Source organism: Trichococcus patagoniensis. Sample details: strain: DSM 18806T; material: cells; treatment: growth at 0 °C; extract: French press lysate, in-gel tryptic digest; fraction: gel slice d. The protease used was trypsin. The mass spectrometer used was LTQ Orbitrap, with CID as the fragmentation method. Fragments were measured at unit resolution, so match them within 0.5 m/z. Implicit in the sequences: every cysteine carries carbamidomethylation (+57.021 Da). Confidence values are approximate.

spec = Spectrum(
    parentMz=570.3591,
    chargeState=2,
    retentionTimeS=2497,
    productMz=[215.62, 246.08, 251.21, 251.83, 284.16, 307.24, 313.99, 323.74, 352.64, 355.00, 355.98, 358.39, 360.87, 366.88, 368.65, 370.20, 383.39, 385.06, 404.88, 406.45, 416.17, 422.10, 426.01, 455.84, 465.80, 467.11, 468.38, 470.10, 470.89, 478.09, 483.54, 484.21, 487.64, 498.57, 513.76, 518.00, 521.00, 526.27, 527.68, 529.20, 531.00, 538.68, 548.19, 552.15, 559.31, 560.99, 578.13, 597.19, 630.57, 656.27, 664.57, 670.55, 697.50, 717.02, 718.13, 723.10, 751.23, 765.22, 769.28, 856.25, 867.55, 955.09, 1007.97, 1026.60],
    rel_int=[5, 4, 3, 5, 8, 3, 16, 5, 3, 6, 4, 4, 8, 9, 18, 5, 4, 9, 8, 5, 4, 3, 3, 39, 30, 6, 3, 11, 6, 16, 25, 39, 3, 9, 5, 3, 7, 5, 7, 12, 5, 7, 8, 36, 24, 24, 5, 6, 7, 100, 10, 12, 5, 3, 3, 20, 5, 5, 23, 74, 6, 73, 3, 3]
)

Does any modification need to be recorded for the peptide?
No, none.

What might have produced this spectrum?
LAVSLPGLELK
Match confidence: 99%

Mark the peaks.
y6 656.27; y8 856.25; y9 955.09; b5 484.21; parent-H2O²⁺ 560.99; y5 559.31; y7 769.28; y9²⁺ 478.09; y7²⁺ 385.06; b3 284.16; y10 1026.60

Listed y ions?
y5, y6, y7, y8, y9 and y10.